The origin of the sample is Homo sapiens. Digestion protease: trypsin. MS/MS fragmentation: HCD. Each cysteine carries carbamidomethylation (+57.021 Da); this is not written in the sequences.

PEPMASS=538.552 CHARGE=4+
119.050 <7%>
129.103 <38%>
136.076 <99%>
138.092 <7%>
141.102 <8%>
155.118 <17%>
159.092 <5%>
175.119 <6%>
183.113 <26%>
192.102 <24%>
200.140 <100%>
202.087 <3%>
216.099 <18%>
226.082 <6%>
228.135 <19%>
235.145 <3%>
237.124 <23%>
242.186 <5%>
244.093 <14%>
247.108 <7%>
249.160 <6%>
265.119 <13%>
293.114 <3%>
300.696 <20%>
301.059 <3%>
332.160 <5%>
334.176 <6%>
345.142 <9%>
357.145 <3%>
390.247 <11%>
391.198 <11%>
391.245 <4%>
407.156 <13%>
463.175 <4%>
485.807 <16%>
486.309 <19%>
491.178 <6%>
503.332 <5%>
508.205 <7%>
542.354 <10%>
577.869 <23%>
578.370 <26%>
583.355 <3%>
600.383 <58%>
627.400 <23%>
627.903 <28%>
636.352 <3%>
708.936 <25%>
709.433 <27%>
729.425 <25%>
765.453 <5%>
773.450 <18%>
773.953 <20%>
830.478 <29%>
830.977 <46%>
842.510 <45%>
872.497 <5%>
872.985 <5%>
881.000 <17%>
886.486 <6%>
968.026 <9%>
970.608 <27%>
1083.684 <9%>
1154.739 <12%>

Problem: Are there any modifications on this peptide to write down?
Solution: None.

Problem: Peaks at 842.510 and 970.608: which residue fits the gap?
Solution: A difference of 128.098 is observed; it matches lysine (K), residue mass 128.095.

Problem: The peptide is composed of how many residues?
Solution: 18 amino acid residues.

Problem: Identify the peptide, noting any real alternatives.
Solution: NLYTNEYVAIKLEPIKSR
Confidence: firm, 99%
Other possibilities: none close

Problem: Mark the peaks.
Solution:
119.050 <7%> n/a
129.103 <38%> n/a
136.076 <99%> Y immonium
138.092 <7%> n/a
141.102 <8%> n/a
155.118 <17%> n/a
159.092 <5%> n/a
175.119 <6%> y1
183.113 <26%> n/a
192.102 <24%> n/a
200.140 <100%> a2
202.087 <3%> n/a
216.099 <18%> int. TN
226.082 <6%> int. NE-18
228.135 <19%> b2
235.145 <3%> n/a
237.124 <23%> int. YT-28
242.186 <5%> int. IK
244.093 <14%> int. NE
247.108 <7%> int. YT-18
249.160 <6%> n/a
265.119 <13%> int. YT
293.114 <3%> int. EY
300.696 <20%> y5(2+)
301.059 <3%> n/a
332.160 <5%> n/a
334.176 <6%> int. YVA
345.142 <9%> int. TNE
357.145 <3%> n/a
390.247 <11%> y3
391.198 <11%> b3
391.245 <4%> n/a
407.156 <13%> int. NEY
463.175 <4%> n/a
485.807 <16%> y8(2+)
486.309 <19%> y4-17
491.178 <6%> n/a
503.332 <5%> y4
508.205 <7%> int. YTNE
542.354 <10%> y9(2+)
577.869 <23%> y10(2+)
578.370 <26%> y10(2+) M+1
583.355 <3%> y5-17
600.383 <58%> y5
627.400 <23%> y11(2+)
627.903 <28%> y11(2+) M+1
636.352 <3%> n/a
708.936 <25%> y12(2+)
709.433 <27%> y12(2+) M+1
729.425 <25%> y6
765.453 <5%> n/a
773.450 <18%> y13(2+)
773.953 <20%> y13(2+) M+1
830.478 <29%> y14(2+)
830.977 <46%> y14(2+) M+1
842.510 <45%> y7
872.497 <5%> y15-17(2+)
872.985 <5%> n/a
881.000 <17%> y15(2+)
886.486 <6%> n/a
968.026 <9%> n/a
970.608 <27%> y8
1083.684 <9%> y9
1154.739 <12%> y10

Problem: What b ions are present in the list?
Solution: b2 and b3.

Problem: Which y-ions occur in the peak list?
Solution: y1, y3, y4, y5, y6, y7, y8, y9, y10, y11, y12, y13, y14 and y15.

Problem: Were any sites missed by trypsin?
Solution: 2 missed, following K11 and K16.

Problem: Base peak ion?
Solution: That peak, m/z 200.140, is a2: the first 2 residues (NL), charge 1+, minus CO.